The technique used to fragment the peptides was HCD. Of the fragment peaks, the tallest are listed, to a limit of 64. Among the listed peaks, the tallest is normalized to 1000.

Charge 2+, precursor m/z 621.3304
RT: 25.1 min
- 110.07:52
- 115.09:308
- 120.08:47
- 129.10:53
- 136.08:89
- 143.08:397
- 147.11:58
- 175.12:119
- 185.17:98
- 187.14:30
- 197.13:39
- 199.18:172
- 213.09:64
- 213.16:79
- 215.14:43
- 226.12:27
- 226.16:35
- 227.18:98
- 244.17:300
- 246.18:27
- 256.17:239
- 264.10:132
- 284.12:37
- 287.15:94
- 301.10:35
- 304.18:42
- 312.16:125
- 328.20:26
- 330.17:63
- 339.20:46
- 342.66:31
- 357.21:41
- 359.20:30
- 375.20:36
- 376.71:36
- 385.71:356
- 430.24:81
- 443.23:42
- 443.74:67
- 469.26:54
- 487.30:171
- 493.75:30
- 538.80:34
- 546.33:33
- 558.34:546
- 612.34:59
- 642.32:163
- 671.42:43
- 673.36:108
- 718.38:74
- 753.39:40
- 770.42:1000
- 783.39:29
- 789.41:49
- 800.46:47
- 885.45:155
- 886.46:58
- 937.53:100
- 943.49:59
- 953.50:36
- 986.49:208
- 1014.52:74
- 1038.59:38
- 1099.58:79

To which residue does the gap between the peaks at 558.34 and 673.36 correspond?
Taking the difference yields 115.02, in agreement with aspartate (D), residue mass 115.03.

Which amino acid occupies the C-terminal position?
K, lysine.

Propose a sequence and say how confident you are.
(carb)-VLTDPDAPSRK (prob. 99%)

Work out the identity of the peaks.
770.42 -> y(7)+, 558.34 -> y(5)+, 143.08 -> b(1)+, 385.71 -> y(7)++, 115.09 -> a(1)+, 256.17 -> b(2)+, 986.49 -> y(9)+, 487.30 -> y(4)+, 885.45 -> y(8)+, 312.16 -> internal-LTD-H2O, 673.36 -> y(6)+, 1099.58 -> y(10)+, 213.09 -> internal-DP, 330.17 -> internal-LTD, 147.11 -> y(1)+, 129.10 -> y(1)-H2O+, 339.20 -> b(3)-H2O+, 215.14 -> internal-LT, 443.23 -> y(8)++, 357.21 -> b(3)+, 753.39 -> y(7)-NH3+, 197.13 -> internal-LT-H2O, 284.12 -> internal-PDA, 376.71 -> y(7)-H2O++, 187.14 -> internal-LT-CO, 493.75 -> y(9)++

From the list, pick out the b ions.
b1, b2 and b3.

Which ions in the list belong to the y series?
y1, y4, y5, y6, y7, y8, y9 and y10.

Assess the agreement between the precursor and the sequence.
By calculation the m/z is 621.3279, which means an error of +4.1 ppm.